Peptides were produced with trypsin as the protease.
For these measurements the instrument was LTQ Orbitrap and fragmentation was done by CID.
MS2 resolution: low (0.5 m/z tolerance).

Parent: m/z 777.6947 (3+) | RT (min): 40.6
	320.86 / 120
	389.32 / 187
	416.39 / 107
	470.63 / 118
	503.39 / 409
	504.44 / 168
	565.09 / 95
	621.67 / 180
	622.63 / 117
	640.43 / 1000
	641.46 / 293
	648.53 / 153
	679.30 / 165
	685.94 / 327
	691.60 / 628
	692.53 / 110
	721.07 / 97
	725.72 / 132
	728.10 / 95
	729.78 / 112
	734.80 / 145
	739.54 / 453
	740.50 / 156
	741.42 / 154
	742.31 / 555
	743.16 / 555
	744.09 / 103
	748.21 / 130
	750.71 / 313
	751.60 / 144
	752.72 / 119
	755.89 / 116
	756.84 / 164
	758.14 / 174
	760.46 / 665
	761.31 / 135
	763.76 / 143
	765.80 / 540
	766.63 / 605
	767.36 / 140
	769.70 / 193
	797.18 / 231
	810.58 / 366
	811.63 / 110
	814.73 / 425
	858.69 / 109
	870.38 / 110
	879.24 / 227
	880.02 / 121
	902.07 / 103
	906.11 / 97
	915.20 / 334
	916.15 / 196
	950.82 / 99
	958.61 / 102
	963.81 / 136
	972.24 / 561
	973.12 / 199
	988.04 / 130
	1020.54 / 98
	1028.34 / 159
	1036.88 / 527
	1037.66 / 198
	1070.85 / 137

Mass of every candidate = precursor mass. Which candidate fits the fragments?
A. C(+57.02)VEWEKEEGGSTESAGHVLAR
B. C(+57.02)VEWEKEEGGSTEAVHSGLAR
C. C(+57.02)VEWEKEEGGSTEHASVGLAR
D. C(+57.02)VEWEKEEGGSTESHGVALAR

Best fit: B

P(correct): 99%
Fragment ions: 416.39 y_4; 503.39 y_5; 640.43 y_6; 320.86 y_6^2; 739.54 y_7; 810.58 y_8; 621.67 y_13^2; 685.94 y_14^2; 750.71 y_15^2; 814.73 y_16^2; 879.24 y_17^2; 972.24 y_18^2; 1036.88 y_19^2; 691.60 y_19^3; 389.32 b_3; 797.18 b_14^2; 915.20 b_16^2; 958.61 b_17^2; 906.11 b_16-H2O^2; 504.44 y_5 13C; 641.46 y_6 13C; 740.50 y_7 13C; 811.63 y_8 13C